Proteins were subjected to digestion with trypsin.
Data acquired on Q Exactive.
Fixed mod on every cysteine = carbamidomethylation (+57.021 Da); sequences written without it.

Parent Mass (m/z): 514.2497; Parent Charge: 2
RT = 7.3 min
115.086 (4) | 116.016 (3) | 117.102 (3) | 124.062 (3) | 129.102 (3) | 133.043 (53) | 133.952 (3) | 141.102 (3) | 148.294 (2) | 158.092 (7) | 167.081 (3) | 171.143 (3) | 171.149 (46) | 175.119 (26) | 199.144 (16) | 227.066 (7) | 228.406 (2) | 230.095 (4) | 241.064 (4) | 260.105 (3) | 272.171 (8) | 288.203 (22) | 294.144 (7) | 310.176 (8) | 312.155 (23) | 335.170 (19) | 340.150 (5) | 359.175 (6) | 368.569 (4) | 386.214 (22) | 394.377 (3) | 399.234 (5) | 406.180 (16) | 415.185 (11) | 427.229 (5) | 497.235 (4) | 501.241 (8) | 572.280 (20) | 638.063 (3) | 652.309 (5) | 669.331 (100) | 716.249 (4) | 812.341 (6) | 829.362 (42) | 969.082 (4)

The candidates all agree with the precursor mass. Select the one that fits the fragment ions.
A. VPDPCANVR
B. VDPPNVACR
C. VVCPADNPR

Choice C, VVCPADNPR. The b and y ions that match come to 2 for A, 3 for B and 11 for C.

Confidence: probable, 90%
Peak annotations: 669.331 y6; 133.043 imm. C(cam); 171.149 a2; 829.362 y7; 175.119 y1; 386.214 y3; 572.280 y5; 335.170 y6 2+; 406.180 y7-H2O 2+; 199.144 b2; 415.185 y7 2+; 272.171 y2; 501.241 y4; 158.092 y1-NH3; 359.175 b3; 812.341 y7-NH3; 652.309 y6-NH3; 260.105 internal-VC